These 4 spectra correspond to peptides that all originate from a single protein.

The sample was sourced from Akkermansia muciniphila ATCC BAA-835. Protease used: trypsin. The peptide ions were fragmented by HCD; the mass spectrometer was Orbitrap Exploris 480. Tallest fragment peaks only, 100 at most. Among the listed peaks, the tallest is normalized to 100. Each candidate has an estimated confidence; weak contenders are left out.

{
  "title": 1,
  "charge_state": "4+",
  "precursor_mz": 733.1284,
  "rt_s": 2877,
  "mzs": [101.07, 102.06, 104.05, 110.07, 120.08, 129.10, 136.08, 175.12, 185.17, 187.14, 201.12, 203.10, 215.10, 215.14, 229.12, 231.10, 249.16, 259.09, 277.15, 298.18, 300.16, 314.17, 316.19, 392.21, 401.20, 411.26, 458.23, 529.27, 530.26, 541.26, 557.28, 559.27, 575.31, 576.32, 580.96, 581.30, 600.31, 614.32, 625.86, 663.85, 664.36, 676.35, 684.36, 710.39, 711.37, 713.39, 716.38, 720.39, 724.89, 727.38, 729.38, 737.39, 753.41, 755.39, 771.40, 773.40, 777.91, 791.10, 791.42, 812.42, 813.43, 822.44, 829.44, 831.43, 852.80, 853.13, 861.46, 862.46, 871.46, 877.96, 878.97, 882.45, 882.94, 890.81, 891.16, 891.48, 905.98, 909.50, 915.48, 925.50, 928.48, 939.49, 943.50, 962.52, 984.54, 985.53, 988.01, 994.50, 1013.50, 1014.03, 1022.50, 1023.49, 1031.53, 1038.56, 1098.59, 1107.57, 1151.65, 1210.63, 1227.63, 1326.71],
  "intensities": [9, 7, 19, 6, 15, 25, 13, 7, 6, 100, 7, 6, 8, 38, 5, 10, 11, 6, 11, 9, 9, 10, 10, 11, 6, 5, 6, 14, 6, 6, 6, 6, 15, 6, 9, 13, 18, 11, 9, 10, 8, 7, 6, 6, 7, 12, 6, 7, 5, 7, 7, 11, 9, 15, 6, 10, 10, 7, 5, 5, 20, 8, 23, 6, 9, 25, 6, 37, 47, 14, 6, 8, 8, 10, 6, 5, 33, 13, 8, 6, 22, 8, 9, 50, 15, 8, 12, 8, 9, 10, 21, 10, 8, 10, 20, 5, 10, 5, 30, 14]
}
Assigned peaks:
- imm(E), 102.06
- imm(M), 104.05
- imm(H), 110.07
- y(1)-18, 129.10
- a(2), 187.14
- int. DL-28, 201.12
- int. TE-28, 203.10
- b(2), 215.14
- int. DL, 229.12
- int. TE, 231.10
- b(3)-18, 298.18
- int. IAD, 300.16
- b(3), 316.19
- y(4), 392.21
- int. TIAD, 401.20
- b(4)-18, 411.26
- y(5), 529.27
- y(6), 600.31
- y(12)^2, 614.32
- y(13)^2, 663.85
- y(7), 713.39
- b(7), 716.38
- y(14)^2, 720.39
- b(8)-18, 755.39
- b(8), 773.40
- y(15)^2, 777.91
- y(16)^2, 813.43
- y(9), 871.46
- y(17)^2, 877.96
- b(10)-18, 925.50
- y(18)^2, 928.48
- b(10), 943.50
- y(10), 984.54
- y(20)-18^2, 1013.50
- y(20)^2, 1022.50
- y(11), 1098.59
- y(12), 1227.63
- y(13), 1326.71
Leading candidate: TITIADTGIGMTEADLVENLGTIAHSGTK (prob. 0.99)

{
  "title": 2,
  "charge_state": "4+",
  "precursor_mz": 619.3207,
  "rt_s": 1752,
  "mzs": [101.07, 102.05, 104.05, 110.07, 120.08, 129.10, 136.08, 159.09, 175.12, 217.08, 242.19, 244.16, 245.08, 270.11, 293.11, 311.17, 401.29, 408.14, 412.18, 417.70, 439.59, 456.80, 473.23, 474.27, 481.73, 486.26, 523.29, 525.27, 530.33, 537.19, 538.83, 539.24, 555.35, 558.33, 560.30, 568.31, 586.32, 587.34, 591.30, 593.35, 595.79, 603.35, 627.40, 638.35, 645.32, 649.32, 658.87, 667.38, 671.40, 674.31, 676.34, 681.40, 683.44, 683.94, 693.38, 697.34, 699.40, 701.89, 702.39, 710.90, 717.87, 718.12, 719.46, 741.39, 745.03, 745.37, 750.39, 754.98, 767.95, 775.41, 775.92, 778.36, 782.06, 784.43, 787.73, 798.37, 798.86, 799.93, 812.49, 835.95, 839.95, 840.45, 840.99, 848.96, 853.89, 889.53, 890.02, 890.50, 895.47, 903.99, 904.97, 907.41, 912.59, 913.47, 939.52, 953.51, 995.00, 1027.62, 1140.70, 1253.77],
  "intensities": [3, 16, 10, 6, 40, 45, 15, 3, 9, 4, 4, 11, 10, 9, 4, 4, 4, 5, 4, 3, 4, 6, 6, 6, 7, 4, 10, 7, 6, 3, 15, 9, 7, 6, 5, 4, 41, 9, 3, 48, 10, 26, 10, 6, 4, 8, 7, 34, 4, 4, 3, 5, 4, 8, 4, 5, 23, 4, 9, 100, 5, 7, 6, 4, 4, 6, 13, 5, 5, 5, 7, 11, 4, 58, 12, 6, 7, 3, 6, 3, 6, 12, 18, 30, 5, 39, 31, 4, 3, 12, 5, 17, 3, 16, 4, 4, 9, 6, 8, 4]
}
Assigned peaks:
- imm(Q), 101.07
- imm(E), 102.05
- imm(F), 120.08
- imm(Y), 136.08
- y(1), 175.12
- int. DE-28, 217.08
- b(2), 242.19
- int. DE, 245.08
- int. EY, 293.11
- y(3), 401.29
- int. DEY, 408.14
- y(11)^3, 474.27
- b(4), 486.26
- y(12)^3, 523.29
- y(4), 530.33
- int. DEYE, 537.19
- y(8)^2, 538.83
- y(9)^2, 603.35
- b(5), 649.32
- y(10)-17^2, 658.87
- y(10)^2, 667.38
- y(11)-18^2, 701.89
- y(11)-17^2, 702.39
- y(11)^2, 710.90
- y(17)^3, 745.03
- y(17)^3 13C, 745.37
- y(12)-17^2, 775.92
- b(6), 778.36
- y(12)^2, 784.43
- y(18)^3, 787.73
- y(13)-18^2, 839.95
- y(13)-17^2, 840.45
- y(13)^2, 848.96
- y(14)-17^2, 904.97
- b(7), 907.41
- y(14)^2, 913.47
- y(15)^2, 995.00
Leading candidate: LKDEYEEFSQEYRVKELLR (prob. 0.99)
Another precursor seems to contribute: KEGTGILPGDAALIIDTKKPTLPK [z=4] - y(2) 244.16, y(5) 555.35, b(6) 586.32, y(6) 683.44, b(7) 699.40, y(8) 912.59, y(9) 1027.62, y(10) 1140.70

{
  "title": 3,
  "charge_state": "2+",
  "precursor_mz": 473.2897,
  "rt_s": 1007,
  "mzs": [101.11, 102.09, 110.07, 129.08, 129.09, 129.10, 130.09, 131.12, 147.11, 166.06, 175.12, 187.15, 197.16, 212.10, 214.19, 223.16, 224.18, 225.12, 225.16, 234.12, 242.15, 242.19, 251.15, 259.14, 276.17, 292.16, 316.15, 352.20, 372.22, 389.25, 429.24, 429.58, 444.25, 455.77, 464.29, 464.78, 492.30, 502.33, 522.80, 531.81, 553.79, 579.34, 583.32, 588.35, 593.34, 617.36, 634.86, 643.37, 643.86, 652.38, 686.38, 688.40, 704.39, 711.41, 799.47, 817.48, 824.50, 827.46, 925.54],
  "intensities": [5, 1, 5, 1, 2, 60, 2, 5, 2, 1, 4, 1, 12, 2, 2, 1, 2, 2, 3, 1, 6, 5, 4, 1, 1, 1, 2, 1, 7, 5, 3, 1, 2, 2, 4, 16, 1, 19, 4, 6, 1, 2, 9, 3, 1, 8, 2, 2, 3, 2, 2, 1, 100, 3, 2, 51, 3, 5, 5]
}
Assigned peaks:
- a(1), 101.11
- y(1), 175.12
- a(2), 214.19
- b(2)-18, 224.18
- b(2)-17, 225.16
- b(2), 242.19
- y(2)-17, 259.14
- y(2), 276.17
- int. ISD, 316.15
- y(3)-17, 372.22
- y(3), 389.25
- int. ISDI, 429.24
- b(4), 444.25
- p-18^2, 464.29
- p-17^2, 464.78
- y(4), 502.33
- y(5), 617.36
- y(6)-18, 686.38
- y(6), 704.39
- y(7)-18, 799.47
- y(7), 817.48
Leading candidate: KISDIITR (prob. 0.99)
Another precursor seems to contribute: LQLHTIKPNPGAK [z=3] - y(1) 147.11, b(2) 242.15, b(4) 492.30, y(6) 583.32, b(5) 593.34, y(7) 711.41, y(8) 824.50

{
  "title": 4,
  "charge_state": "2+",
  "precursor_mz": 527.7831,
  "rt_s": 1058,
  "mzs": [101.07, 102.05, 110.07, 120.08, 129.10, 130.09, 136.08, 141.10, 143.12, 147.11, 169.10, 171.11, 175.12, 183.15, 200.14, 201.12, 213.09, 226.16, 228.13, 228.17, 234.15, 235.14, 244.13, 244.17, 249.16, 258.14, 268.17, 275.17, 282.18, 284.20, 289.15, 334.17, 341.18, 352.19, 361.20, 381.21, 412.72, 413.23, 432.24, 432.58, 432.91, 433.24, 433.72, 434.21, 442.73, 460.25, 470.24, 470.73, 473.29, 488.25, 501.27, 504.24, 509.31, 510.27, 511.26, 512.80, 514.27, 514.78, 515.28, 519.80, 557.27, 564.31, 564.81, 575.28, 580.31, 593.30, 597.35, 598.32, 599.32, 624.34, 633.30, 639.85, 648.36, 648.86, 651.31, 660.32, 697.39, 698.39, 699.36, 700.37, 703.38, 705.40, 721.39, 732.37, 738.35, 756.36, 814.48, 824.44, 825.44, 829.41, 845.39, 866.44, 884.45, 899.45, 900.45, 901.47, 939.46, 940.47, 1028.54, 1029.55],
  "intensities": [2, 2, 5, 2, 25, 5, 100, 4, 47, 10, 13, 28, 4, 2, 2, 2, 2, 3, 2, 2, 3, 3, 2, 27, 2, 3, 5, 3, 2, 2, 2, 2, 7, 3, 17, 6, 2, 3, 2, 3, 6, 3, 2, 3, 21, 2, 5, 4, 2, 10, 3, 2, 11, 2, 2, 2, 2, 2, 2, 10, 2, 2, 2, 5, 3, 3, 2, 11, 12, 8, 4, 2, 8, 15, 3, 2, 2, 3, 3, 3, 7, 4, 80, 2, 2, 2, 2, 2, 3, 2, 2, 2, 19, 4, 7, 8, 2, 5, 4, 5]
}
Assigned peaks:
- imm(F), 120.08
- y(1)-18, 129.10
- y(1)-17, 130.09
- imm(Y), 136.08
- a(2), 143.12
- y(1), 147.11
- b(2), 171.11
- int. PD, 213.09
- y(2), 234.15
- int. DK, 244.13
- b(3), 334.17
- int. PDK, 341.18
- y(6)-18^2, 352.19
- y(6)^2, 361.20
- y(3), 381.21
- y(7)-18^2, 433.72
- y(7)-17^2, 434.21
- y(7)^2, 442.73
- int. PDKF, 488.25
- int. YPDK, 504.24
- y(4), 509.31
- int. PDKFS, 575.28
- y(5), 624.34
- y(6)-18, 703.38
- y(6), 721.39
- y(7)-18, 866.44
- y(7), 884.45
Leading candidate: GLYPDKFSK (prob. 0.99)
Another precursor seems to contribute: AVLPAVKAETPPEQK [z=3] - y(2) 275.17, b(3) 284.20, y(4) 501.27, y(5) 598.32, y(8) 899.45

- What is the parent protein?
  Chaperone protein HtpG (htpG, B2UP42).

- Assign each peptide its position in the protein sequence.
  TITIADTGIGMTEADLVENLGTIAHSGTK (74-102), LKDEYEEFSQEYRVKELLR (179-197), KISDIITR (334-341), GLYPDKFSK (501-509).

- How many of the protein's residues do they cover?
  Sequence coverage: 65/613 residues, 11%.